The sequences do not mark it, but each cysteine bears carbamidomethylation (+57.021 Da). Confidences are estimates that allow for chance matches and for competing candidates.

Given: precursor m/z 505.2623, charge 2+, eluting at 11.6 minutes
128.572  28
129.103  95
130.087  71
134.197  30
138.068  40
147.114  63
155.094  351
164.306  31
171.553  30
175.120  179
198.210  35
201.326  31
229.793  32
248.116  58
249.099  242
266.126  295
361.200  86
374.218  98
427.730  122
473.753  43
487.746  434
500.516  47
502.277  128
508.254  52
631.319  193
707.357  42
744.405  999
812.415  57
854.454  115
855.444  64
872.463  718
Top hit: HQLEQAQR
Assignment confidence: very strong
Mods: none
Molecular formula: C41H68N16O14
Explained intensity: 71%
Cleavages seen: 7 of 7
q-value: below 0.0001
Organism: Trichoplusia ni
Residues whose order the peaks leave open: none
Ion assignments:
128.572  28 ?
129.103  95 ?
130.087  71 ?
134.197  30 ?
138.068  40 ?
147.114  63 ?
155.094  351 ?
164.306  31 ?
171.553  30 ?
175.120  179 y1
198.210  35 ?
201.326  31 ?
229.793  32 ?
248.116  58 b2-H2O
249.099  242 b2-NH3
266.126  295 b2
361.200  86 b3-H2O
374.218  98 y3
427.730  122 y7-H2O 2+
473.753  43 ?
487.746  434 ?
500.516  47 ?
502.277  128 y4
508.254  52 b4
631.319  193 y5
707.357  42 b6
744.405  999 y6
812.415  57 ?
854.454  115 y7-H2O
855.444  64 y7-NH3
872.463  718 y7

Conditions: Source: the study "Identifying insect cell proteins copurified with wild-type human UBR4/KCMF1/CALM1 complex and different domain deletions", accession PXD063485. Sample organism: Trichoplusia ni. The sample: strain: High Five cells; material: purified recombinant human UBR4/KCMF1/CALM1 complex with copurified insect proteins; extract: HisTrap affinity and size-exclusion purification. Protein cleavage by trypsin. Which instrument and fragmentation? Orbitrap Exploris 480 and HCD.